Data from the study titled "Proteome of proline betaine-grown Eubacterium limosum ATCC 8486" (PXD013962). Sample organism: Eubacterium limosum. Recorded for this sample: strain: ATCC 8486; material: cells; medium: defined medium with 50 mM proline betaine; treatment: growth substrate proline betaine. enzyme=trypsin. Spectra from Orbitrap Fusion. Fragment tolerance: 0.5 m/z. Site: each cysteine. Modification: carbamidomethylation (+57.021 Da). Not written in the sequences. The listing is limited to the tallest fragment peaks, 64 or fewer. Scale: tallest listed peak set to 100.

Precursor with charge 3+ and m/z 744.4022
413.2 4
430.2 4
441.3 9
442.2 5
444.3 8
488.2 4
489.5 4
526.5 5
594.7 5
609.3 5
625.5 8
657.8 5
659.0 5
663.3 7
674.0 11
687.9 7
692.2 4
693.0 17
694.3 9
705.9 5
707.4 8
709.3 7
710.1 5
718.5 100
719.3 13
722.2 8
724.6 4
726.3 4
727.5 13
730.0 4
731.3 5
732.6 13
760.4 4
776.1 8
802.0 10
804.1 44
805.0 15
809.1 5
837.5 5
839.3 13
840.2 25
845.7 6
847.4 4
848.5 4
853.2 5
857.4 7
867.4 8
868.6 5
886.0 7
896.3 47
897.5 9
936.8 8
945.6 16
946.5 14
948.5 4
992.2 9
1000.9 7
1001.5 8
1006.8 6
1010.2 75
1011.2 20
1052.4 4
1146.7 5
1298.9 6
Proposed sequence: LVEVIAGYHTSQETVDTIKK
Match confidence: strong, 90%
Modified residues: none | Molecular formula: C99H163N25O33 | Calculated mass: 2230.1845 Da | Mass error: +0.1 ppm | Bonds covered: 8 of 19 | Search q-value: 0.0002 | Source protein: 3-hydroxybutyryl-CoA dehydrogenase (B2M23_01185, A0AAC9QR95) | Position in protein: 145-164 | Protein's organism: Eubacterium limosum | Precursor neutral mass: 2230.185 Da | Order not shown by the fragments: L1-V2, G7-Y8, H9-Q12, E13-D16, T17-K20
Fragment annotation: 489.5 = y_4, 694.3 = y_12(2+), 804.1 = y_14(2+), 839.3 = y_15(2+), 896.3 = y_16(2+), 945.6 = y_17(2+), 1010.2 = y_18(2+), 674.0 = y_18(3+), 441.3 = b_4, 845.7 = b_8, 1298.9 = b_12